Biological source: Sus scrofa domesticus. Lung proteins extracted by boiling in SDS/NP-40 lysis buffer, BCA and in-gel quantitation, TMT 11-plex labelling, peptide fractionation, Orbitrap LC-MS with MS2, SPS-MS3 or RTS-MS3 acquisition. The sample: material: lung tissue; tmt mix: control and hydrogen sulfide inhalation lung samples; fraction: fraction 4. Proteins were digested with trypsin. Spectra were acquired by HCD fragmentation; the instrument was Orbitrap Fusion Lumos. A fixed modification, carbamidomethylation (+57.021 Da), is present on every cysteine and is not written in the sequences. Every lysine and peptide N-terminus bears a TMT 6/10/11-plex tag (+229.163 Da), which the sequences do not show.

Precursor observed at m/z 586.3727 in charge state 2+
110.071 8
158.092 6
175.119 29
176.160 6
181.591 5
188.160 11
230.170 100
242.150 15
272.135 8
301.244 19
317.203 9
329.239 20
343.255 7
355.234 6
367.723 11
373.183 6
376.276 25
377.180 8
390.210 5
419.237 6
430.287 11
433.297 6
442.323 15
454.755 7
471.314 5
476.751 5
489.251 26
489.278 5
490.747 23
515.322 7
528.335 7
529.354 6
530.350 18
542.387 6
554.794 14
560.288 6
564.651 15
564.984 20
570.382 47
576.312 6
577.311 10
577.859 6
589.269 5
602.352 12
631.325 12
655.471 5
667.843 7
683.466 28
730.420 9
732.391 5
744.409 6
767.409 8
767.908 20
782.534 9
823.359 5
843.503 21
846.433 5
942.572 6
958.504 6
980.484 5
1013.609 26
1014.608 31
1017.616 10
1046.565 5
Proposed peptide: VLQIVTNR
Confidence in the match: firm, 99%
PTMs: only the fixed ones
Calculated mass: 1170.7287 Da
Precursor mass error: +1.8 ppm
Bond coverage: 6 of 7
Measured neutral mass: 1170.731 Da
Stretches of unproven order: T6-N7
Fragment annotation: 175.119 (y1) | 390.210 (y3) | 489.278 (y4) | 730.420 (y6) | 843.503 (y7) | 329.239 (b1) | 442.323 (b2) | 570.382 (b3) | 683.466 (b4) | 782.534 (b5) | 158.092 (y1-NH3) | 272.135 (y2-NH3) | 373.183 (y3-NH3) | 301.244 (a1) | 542.387 (a3) | 655.471 (a4) | 577.859 (p-NH3²⁺) | 355.234 (internal-LQI) | 230.170 (intact tag)